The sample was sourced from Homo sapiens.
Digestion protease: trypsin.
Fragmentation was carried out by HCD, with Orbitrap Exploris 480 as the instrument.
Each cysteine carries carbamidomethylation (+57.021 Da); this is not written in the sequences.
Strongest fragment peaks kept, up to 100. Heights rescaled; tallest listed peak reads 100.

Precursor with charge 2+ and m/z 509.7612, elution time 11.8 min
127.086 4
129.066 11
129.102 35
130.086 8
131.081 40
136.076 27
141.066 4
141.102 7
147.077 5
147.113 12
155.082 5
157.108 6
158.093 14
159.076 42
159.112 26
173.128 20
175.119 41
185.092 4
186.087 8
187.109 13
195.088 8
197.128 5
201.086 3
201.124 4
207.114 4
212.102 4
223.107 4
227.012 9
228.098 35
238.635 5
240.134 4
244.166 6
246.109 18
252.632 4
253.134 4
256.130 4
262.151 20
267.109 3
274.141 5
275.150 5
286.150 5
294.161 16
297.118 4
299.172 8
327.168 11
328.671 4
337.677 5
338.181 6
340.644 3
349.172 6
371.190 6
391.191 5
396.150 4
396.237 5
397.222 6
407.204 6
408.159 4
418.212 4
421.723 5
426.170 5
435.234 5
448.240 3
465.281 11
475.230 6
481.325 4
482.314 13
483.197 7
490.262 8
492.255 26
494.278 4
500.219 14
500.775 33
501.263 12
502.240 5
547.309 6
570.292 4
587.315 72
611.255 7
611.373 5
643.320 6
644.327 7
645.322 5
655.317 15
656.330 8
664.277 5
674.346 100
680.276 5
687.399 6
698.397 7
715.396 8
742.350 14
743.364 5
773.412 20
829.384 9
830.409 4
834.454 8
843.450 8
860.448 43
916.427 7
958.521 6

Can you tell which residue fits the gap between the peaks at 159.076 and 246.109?
Gap: 87.033 | Match: serine (S) | Residue mass: 87.032

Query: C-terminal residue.
That is arginine (R).

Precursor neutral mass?
1017.508 Da, where the mass equals 2 times (m/z − 1.00728).

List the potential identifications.
1) SASVSPVESR (99%)

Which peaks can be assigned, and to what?
ion	m/z
a2	131.08
b2-H2O	141.07
y1-H2O	157.11
y1-NH3	158.09
b2	159.08
internal-SV-CO	159.11
y1	175.12
internal-SP	185.09
internal-SV	187.11
internal-PV	197.13
b3-H2O	228.10
b3	246.11
internal-SVS-H2O	256.13
y2	262.15
internal-SVS	274.14
y5^2	294.16
b4-H2O	327.17
y6-H2O^2	328.67
y6^2	337.68
internal-SVSP	371.19
y3	391.19
y8-H2O^2	421.72
y4	490.26
y5-NH3	570.29
y5	587.32
y6-H2O	656.33
y6	674.35
y7	773.41
y8	860.45

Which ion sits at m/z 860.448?
It is y8 at m/z 860.448: the last 8 residues (SVSPVESR), charge 1+.

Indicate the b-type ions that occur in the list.
b2 and b3.